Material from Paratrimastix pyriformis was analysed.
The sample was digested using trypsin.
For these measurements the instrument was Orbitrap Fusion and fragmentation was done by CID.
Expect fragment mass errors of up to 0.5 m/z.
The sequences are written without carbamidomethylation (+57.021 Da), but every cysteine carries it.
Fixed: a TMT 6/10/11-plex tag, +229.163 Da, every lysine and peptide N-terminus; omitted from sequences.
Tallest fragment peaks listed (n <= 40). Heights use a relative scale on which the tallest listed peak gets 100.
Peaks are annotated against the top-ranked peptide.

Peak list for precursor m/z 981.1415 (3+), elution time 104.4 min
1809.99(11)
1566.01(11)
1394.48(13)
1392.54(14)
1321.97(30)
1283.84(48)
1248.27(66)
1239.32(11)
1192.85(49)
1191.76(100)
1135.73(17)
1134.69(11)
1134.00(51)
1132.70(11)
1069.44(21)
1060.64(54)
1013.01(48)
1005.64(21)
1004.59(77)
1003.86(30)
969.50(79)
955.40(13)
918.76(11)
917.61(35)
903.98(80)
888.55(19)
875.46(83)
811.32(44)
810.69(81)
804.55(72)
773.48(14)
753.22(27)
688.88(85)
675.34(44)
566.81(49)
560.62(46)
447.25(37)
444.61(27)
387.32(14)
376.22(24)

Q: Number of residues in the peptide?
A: Length: 20 residues.

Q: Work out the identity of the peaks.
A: y1 +K = 376.22, y2 +A = 447.25, y3 +L = 560.62, y4 +D = 675.34, y5 +E = 804.55, y6 +L = 917.61, y7 +S = 1004.59, y8 +M = 1135.73, y10 +EG = 1321.97, y12 +ED = 1566.01, y14 +ED = 1809.99, b3 +KAD = 773.48, b3 2+ = 387.32, b4 +D = 888.55, b4 2+ = 444.61, b6 +ED = 1132.70, b6 2+ = 566.81, b8 2+ +ED = 688.88, b9 2+ +E = 753.22, b10 2+ +D = 810.69, b11 2+ +E = 875.46, b12 2+ +G = 903.98, b13 2+ +M = 969.50, b14 2+ +S = 1013.01, b15 2+ +L = 1069.44, b16 2+ +E = 1134.00, b17 2+ +D = 1191.76, b18 2+ +L = 1248.27, b19 2+ +A = 1283.84, b14-H2O 2+ = 1003.86, b15-H2O 2+ = 1060.64, b18-H2O 2+ = 1239.32, y6 M+1 = 918.76, y7 M+1 = 1005.64

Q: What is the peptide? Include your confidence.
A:
1) KADDEDEDEDEGMSLEDLAK - 0.99

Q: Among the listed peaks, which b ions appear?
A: b3, b4, b6, b8, b9, b10, b11, b12, b13, b14, b15, b16, b17, b18 and b19.

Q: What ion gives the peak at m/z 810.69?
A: The peak at m/z 810.69 is b10 2+: the first 10 residues (KADDEDEDED), charge 2+.

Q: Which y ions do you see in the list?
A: y1, y2, y3, y4, y5, y6, y7, y8, y10, y12 and y14.